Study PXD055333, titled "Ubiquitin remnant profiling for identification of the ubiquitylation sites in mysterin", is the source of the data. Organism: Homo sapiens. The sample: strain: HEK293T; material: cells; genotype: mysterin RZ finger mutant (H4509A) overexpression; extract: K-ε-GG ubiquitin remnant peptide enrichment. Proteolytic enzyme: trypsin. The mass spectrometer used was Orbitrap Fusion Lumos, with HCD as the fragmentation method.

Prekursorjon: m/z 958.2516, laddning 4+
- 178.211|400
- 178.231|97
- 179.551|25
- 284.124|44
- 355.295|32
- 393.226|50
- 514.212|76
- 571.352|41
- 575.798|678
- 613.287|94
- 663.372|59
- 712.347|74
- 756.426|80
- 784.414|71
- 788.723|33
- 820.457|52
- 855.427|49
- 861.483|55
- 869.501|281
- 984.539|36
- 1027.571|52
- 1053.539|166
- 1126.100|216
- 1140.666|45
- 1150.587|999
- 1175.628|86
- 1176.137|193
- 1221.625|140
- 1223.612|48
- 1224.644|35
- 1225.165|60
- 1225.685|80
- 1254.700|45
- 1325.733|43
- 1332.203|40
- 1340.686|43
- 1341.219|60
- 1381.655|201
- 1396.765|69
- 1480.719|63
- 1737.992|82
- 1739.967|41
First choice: KQSLGELIGTLNAAK(+114.04)VPADTEVVC(+57.02)APPTAYIDFAR [very strong, 99%]
Modifications: a diglycine remnant of ubiquitin on K15 and carbamidomethylation on C24; Elemental formula: C169H273N45O54S; Calculated monoisotopic mass: 3828.9720 Da; Explained intensity: 77%; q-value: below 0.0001; Species: Homo sapiens
Peak annotations:
m/z 1150.587: y10
m/z 575.798: y10²⁺
m/z 869.501: b8
m/z 1126.100: b21²⁺
m/z 1381.655: y12
m/z 1176.137: b22²⁺ M+1
m/z 1053.539: y9
m/z 1221.625: y11
m/z 1175.628: b22²⁺
m/z 1737.992: b16
m/z 756.426: b7
m/z 514.212: internal PADTE
m/z 784.414: y6
m/z 1396.765: b14
m/z 1480.719: y13
m/z 1225.165: b23²⁺
m/z 663.372: b13²⁺
m/z 1027.571: b10
m/z 393.226: y3
m/z 855.427: y7
m/z 1254.700: b12
m/z 1140.666: b11
m/z 284.124: internal PAD
m/z 1325.733: b13
m/z 1340.686: b25²⁺
m/z 1332.203: b25-NH3²⁺